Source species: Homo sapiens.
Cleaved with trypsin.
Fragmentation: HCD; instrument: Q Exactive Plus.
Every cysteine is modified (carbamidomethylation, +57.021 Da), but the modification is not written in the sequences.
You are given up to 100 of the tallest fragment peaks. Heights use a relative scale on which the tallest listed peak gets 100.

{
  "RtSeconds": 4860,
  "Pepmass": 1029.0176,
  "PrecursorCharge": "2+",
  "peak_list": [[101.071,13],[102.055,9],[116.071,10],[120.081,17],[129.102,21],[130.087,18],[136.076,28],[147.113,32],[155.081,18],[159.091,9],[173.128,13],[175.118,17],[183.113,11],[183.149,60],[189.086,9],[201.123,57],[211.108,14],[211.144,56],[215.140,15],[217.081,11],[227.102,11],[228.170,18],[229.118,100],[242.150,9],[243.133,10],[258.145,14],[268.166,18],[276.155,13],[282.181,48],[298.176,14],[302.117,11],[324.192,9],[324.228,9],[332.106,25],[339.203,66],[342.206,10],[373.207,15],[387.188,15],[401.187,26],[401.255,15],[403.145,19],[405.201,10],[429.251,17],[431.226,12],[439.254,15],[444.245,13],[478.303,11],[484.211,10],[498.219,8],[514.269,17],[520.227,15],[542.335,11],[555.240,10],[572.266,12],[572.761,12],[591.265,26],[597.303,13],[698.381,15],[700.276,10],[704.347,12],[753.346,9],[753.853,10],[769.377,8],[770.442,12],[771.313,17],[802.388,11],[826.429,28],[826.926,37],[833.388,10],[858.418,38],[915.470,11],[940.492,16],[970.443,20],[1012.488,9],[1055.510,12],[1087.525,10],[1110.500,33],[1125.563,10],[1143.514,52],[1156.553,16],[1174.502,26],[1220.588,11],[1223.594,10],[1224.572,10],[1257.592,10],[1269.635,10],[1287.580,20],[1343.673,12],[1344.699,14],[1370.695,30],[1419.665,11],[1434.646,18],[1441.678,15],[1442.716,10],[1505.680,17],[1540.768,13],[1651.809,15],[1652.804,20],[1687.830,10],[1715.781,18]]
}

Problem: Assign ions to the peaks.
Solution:
ion	m/z
y1	147.113
y2	276.155
y3	405.201
y4	520.227
y5	591.265
y6	704.347
y7	833.388
y8	970.443
y10	1174.502
y11	1287.580
y12	1434.646
y13	1505.680
y13^2	753.346
y15^2	858.418
b2	229.118
b3	342.206
b4	439.254
b7	770.442
b15	1652.804
b15^2	826.926
y1-H2O	129.102
y1-NH3	130.087
y2-H2O	258.145
y3-H2O	387.188
y10-CH4SO	1110.500
y11-CH4SO	1223.594
b2-H2O	211.108
b3-H2O	324.192
a1	102.055
a2	201.123
internal-PLA	282.181
internal-LPL	324.228
internal-PLAF	429.251
internal-PLAFL	542.335
imm(F)	120.081
y13^2 isotope	753.853

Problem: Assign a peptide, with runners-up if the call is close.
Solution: EVLPLAFLGM(+15.99)HEIADEEK
Reliability: 99%
Not ruled out: n/a

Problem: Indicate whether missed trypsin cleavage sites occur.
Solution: Zero.

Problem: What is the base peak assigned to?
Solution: The identity of the m/z 229.118 peak is b2: the first 2 residues (EV), charge 1+.

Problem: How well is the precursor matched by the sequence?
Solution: Taking 1029.0166 as the calculated m/z, the error equals +0.9 ppm.